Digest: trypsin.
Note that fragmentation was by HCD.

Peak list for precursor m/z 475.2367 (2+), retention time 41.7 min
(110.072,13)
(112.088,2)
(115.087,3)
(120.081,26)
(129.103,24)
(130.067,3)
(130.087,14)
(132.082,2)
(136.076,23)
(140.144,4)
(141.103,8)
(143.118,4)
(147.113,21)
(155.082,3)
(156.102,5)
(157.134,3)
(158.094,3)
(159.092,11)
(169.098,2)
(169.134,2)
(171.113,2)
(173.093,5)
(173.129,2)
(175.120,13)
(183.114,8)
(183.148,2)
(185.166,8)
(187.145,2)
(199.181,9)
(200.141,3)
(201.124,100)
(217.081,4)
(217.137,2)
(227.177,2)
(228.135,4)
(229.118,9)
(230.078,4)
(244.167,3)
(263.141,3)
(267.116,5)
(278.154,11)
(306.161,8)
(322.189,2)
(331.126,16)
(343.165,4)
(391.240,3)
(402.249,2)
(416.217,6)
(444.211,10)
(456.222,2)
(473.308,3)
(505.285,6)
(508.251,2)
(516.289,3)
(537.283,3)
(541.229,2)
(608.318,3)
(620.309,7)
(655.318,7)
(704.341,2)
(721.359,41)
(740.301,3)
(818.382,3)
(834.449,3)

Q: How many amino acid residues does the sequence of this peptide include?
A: Residues: 8.

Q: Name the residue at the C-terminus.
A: Lysine, written K.

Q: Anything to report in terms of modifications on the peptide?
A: No, there is none to report.

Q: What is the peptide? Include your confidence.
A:
1) DLTDNLMK [very strong, 99%]

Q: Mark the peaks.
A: y1-H2O at 129.103 | y1-NH3 at 130.087 | y1 at 147.113 | int(NL-CO) at 200.141 | a2 at 201.124 | int(TD) at 217.081 | int(NL) at 228.135 | b2 at 229.118 | int(DN) at 230.078 | y2 at 278.154 | int(TDN) at 331.126 | int(DNL) at 343.165 | y3 at 391.240 | int(LTDN) at 444.211 | y4 at 505.285 | b5-H2O at 541.229 | y5 at 620.309 | y6-NH3 at 704.341 | y6 at 721.359 | y7 at 834.449

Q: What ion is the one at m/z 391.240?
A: The signal at m/z 391.240 is annotated y3: the last 3 residues (LMK), charge 1+.

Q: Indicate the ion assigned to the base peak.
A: m/z: 201.124 | Ion: a2 | Description: the first 2 residues (DL), charge 1+, minus CO

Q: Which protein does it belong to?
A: Actin (LOC123057740, W5AFW9), residues 185 to 192 (not unique: other genes encoding it, 1).